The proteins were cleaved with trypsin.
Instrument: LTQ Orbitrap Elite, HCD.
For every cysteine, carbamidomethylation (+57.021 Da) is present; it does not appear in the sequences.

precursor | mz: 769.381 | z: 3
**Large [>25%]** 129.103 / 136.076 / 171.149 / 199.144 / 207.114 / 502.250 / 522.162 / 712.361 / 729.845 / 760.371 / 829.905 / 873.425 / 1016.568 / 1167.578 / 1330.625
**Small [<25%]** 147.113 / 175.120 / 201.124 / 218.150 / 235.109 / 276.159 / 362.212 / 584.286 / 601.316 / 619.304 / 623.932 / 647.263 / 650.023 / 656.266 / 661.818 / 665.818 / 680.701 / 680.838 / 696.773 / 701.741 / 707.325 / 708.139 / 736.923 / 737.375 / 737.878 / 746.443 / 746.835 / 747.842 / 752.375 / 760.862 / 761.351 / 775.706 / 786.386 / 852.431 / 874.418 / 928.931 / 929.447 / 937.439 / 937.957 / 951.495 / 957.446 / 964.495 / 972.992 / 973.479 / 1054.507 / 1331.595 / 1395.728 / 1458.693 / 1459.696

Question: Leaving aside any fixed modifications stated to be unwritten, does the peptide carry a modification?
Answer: Modifications to report: none.

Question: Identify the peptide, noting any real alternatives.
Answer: VVYAQSSLGAYSEVHNVPEEK (firm)

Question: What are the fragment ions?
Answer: 147.113 y(1), 276.159 y(2), 502.250 y(4), 601.316 y(5), 852.431 y(7), 951.495 y(8), 1167.578 y(10), 584.286 y(10)^2, 1330.625 y(11), 665.818 y(11)^2, 1458.693 y(13), 729.845 y(13)^2, 786.386 y(14)^2, 829.905 y(15)^2, 873.425 y(16)^2, 937.439 y(17)^2, 1054.507 y(19)^2, 199.144 b(2), 362.212 b(3), 129.103 y(1)-18, 928.931 y(17)-17^2, 171.149 a(2), 201.124 internal-SL, 207.114 internal-YA-28, 235.109 internal-YA, 136.076 immonium Y, 1459.696 y(13) M+1